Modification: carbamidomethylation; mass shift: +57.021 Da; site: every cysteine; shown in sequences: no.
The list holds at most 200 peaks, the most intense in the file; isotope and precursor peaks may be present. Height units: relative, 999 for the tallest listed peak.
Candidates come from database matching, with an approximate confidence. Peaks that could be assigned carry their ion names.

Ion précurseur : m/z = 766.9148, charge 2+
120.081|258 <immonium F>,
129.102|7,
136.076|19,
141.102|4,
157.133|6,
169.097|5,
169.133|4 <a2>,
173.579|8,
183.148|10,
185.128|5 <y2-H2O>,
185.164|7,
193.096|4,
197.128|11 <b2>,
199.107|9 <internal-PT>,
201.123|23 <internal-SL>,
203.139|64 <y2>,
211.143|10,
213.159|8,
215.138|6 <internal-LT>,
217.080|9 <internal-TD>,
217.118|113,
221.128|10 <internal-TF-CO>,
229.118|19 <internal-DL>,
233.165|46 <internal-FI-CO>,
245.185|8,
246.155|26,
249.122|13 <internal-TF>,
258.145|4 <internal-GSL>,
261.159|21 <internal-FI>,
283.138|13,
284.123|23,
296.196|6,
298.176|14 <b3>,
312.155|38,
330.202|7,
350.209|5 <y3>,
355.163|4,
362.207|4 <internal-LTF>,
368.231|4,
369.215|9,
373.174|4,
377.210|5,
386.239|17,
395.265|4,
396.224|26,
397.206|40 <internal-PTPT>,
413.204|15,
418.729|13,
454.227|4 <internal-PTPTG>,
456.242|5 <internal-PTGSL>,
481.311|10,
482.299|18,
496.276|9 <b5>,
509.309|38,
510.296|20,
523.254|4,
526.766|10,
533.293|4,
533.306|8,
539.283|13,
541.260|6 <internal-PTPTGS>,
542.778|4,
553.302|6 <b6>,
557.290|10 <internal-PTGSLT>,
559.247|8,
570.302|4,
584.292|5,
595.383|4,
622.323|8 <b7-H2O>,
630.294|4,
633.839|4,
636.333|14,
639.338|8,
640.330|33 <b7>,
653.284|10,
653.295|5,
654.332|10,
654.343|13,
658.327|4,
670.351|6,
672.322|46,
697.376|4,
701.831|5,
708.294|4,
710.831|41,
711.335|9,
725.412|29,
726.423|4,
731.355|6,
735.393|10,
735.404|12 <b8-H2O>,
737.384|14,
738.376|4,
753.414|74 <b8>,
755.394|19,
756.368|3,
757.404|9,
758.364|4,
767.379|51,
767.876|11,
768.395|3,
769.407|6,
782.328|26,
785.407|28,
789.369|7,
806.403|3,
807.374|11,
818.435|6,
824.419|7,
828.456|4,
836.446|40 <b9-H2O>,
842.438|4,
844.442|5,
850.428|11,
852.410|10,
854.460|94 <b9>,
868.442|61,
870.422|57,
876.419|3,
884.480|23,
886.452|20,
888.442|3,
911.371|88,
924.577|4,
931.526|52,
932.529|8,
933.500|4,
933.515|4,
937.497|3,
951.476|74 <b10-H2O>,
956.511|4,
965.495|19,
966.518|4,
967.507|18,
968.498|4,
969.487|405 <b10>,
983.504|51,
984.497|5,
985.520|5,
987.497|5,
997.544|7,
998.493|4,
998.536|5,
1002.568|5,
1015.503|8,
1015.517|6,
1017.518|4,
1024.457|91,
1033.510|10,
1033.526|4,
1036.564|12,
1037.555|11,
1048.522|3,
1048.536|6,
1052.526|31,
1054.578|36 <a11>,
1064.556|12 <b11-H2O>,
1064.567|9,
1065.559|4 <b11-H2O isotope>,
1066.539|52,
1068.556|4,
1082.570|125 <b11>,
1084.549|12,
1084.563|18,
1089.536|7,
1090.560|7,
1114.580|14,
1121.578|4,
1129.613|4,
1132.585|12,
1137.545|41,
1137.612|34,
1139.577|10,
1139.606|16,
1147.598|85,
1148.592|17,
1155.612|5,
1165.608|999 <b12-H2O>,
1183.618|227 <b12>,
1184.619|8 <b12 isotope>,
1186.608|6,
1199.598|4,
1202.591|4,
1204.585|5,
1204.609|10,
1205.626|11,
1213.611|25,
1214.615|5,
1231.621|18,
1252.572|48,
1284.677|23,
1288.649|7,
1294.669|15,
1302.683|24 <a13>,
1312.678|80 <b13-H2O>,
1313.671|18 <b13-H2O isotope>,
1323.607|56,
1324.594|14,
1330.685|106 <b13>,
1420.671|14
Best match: VPTPTGSLTDLTFIA (98%)
Modified residues: none
Elemental formula: C70H113N15O23
Calculated mass: 1531.8134 Da
Share of listed intensity explained: 56%
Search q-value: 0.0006
Observed mass: 1531.815 Da
Cleavage: one end was not made by the enzyme
Residues whose order the peaks leave open: V1-P2, P4-T5, I14-A15

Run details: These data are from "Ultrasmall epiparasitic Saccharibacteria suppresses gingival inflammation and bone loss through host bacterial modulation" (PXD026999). The sample material stems from Schaalia odontolytica. Experimental condition: material: cell wall; medium: brain heart infusion (BHI) broth; time: 24 h growth; extract: mutanolysin-released cell wall proteins. Proteolysis: trypsin. For these measurements the instrument was Orbitrap Fusion.